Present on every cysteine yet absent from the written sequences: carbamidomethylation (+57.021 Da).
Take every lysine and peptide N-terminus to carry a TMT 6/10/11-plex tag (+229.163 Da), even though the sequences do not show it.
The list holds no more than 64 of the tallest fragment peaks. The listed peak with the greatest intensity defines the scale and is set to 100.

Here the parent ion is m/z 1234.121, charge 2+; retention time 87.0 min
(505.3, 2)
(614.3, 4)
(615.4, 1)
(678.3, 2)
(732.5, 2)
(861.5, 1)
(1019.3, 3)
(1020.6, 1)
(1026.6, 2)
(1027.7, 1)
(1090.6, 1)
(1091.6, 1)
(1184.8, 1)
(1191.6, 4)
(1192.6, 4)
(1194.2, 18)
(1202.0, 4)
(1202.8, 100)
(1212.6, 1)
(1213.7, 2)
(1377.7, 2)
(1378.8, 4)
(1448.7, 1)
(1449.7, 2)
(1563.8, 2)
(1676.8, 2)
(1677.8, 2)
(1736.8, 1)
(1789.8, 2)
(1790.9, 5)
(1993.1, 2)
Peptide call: M(ox)VSDINNAWGCLEQVEK (0.90)
Mods: oxidation on M1; Monoisotopic mass: 2466.2289 Da; Share of listed intensity explained: 9%; Bonds covered: 7 of 16; Protein match: Alpha-actinin-1 (ACTN1, P12814); Residues whose order the peaks leave open: M1-D4, I5-N7, G10-L12, Q14-V15, E16-K17
Peak annotations: y8 1191.6, b7 1019.3, y9 1377.7, b4 678.3, y2 505.3, y4 732.5, b8 1090.6, y5 861.5

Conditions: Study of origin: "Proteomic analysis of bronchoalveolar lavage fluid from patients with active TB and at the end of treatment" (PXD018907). The sample derives from Homo sapiens. Experimental condition: material: bronchoalveolar lavage fluid supernatant; mixed groups: active TB pretreatment and end of treatment in one TMT set; extract: albumin and IgG depleted, C18 StageTip fractionated peptides; fraction: fraction 5. Enzyme: trypsin. The measurements used Orbitrap Fusion Lumos as the mass spectrometer and CID for fragmentation. The fragment scans are low resolution (about ±0.5 m/z).